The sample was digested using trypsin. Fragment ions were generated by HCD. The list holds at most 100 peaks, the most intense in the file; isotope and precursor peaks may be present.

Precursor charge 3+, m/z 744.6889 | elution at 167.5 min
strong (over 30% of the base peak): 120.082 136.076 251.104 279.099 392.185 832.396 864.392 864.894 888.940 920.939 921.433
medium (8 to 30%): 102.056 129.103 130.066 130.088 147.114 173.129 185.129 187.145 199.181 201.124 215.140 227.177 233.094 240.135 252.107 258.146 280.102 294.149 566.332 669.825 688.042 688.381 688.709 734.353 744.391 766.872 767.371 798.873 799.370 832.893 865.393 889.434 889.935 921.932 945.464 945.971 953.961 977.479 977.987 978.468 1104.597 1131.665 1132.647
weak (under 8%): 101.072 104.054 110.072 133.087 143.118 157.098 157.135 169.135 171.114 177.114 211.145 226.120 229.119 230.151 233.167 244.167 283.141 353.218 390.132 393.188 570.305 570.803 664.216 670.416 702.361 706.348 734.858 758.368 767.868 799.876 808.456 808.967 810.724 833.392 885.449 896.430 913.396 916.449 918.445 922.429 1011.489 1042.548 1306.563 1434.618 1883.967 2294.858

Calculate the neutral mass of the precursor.
2231.045 Da, the result of (m/z minus 1.00728) times 3.

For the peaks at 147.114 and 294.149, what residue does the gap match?
A gap of 147.035 fits methionine (M) with oxidation, residue mass 147.035.

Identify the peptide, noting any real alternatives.
- DYLLMEEEFIRNQEQM[Oxidation]K: 0.99

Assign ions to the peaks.
147.114 = y1, 294.149 = y2, 669.825 = y10^2, 734.353 = y11^2, 798.873 = y12^2, 864.392 = y13^2, 920.939 = y14^2, 977.479 = y15^2, 706.348 = y16^3, 279.099 = b2, 392.185 = b3, 129.103 = y1-H2O, 130.088 = y1-NH3, 230.151 = y2-CH4SO, 766.872 = y12-CH4SO^2, 888.940 = y14-CH4SO^2, 832.396 = b13-H2O^2, 251.104 = a2, 199.181 = internal LL-CO, 227.177 = internal LL, 390.132 = internal MEE, 101.072 = immonium Q, 102.056 = immonium E, 104.054 = immonium M, 120.082 = immonium F, 136.076 = immonium Y, 252.107 = a2 13C, 280.102 = b2 13C, 393.188 = b3 13C, 734.858 = y11^2 13C, 767.371 = y12-CH4SO^2 13C, 767.868 = y12-CH4SO^2 13C2, 799.370 = y12^2 13C, 799.876 = y12^2 13C2, 832.893 = b13-H2O^2 13C, 833.392 = b13-H2O^2 13C2, 864.894 = y13^2 13C, 865.393 = y13^2 13C2, 889.434 = y14-CH4SO^2 13C, 889.935 = y14-CH4SO^2 13C2, 921.433 = y14^2 13C, 921.932 = y14^2 13C2, 922.429 = y14^2 13C3, 977.987 = y15^2 13C